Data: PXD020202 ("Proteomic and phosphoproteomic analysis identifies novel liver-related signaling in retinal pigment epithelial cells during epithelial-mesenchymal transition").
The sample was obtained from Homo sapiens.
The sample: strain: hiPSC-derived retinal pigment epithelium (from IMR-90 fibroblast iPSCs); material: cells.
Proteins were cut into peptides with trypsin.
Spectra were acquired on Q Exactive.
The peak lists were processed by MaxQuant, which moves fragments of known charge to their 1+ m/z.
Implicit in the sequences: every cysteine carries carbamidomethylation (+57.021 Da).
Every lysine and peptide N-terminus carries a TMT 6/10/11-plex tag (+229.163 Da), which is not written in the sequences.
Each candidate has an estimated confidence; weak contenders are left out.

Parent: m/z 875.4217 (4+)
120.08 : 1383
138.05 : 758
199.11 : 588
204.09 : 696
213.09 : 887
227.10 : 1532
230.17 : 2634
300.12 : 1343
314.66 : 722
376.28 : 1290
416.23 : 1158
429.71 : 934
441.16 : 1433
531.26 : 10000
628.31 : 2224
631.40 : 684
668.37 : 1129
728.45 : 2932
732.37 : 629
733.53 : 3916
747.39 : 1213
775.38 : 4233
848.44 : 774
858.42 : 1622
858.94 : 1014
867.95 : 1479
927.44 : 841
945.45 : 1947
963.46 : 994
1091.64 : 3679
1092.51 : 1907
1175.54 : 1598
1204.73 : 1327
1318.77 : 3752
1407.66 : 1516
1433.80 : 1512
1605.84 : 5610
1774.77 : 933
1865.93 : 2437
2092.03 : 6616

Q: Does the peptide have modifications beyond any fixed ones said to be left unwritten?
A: Modifications to report: none.

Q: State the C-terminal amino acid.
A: It is lysine (K).

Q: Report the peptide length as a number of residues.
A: A total of 26 residues.

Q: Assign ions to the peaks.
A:
  376.28 y1
  733.53 y2
  1091.64 y6
  1204.73 y7
  1318.77 y8
  1433.80 y9
  1605.84 y11
  867.95 y12^2+
  1865.93 y13
  2092.03 y15
  416.23 b2
  531.26 b3
  628.31 b4
  775.38 b5
  963.46 b7
  1092.51 b8
  1407.66 b11
  858.94 y12-H2O^2+
  858.42 b6-H2O
  945.45 b7-H2O
  1175.54 b9-H2O
  747.39 a5
  199.11 internal-PE-CO
  213.09 internal-DP
  227.10 internal-PE
  120.08 imm(F)
  230.17 intact tag

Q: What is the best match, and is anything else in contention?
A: GEDPFTSETVDPEMEGDDNLGGEDKK (prob. 99%)

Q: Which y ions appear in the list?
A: y1, y2, y6, y7, y8, y9, y11, y12, y13 and y15.

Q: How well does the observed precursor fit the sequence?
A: Computed m/z 875.4223, giving -0.7 ppm error.

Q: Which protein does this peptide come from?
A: A-kinase anchor protein 8 (AKAP8, O43823), residues 542 to 567.